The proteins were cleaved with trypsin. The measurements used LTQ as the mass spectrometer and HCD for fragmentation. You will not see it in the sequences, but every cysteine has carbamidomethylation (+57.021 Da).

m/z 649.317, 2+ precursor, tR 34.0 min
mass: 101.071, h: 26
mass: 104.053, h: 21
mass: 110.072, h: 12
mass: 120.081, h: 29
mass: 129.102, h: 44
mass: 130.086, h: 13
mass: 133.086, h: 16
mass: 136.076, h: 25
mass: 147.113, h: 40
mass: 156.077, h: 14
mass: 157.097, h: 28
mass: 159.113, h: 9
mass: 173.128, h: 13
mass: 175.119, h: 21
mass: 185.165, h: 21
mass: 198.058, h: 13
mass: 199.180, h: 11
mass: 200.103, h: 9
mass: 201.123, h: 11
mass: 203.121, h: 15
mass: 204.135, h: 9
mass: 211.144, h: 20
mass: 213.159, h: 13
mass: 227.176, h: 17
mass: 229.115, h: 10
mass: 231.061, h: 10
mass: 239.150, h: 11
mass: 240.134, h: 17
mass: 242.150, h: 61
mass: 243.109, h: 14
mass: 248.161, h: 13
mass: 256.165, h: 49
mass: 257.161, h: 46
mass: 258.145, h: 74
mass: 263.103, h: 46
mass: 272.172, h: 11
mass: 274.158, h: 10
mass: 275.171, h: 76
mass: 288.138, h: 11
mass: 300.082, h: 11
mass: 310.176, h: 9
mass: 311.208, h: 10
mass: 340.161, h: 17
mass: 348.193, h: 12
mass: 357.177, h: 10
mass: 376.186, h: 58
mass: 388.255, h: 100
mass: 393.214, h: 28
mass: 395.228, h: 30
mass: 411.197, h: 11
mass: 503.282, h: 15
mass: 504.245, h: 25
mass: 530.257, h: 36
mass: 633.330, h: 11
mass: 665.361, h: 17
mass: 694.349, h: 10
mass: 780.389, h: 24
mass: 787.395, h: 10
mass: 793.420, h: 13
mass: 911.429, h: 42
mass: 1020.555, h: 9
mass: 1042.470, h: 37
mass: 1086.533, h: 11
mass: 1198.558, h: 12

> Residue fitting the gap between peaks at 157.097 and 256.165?
Here the gap is 99.068, a match for valine (V) with its residue mass of 99.068.

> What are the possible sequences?
VGVMMDNGVFTK [secure]

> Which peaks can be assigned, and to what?
| m/z | ion |
|---|---|
| 147.11 | y1 |
| 248.16 | y2 |
| 395.23 | y3 |
| 665.36 | y6 |
| 780.39 | y7 |
| 911.43 | y8 |
| 1042.47 | y9 |
| 1198.56 | y11 |
| 157.10 | b2 |
| 256.17 | b3 |
| 130.09 | y1-NH3 |
| 129.10 | a2 |
| 288.14 | int GVM |
| 348.19 | int VFT |
| 104.05 | immonium M |
| 120.08 | immonium F |

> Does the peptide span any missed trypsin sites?
It has none.

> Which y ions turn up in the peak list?
y1, y2, y3, y6, y7, y8, y9 and y11.

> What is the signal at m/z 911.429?
m/z 911.429 is assigned as y8, that is, the last 8 residues (MDNGVFTK), charge 1+.

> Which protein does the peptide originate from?
Flavonol-3-O-rhamnosyltransferase (UGT78D1, Q9S9P6), residues 388 to 399; the same sequence is also encoded elsewhere (other genes: 2).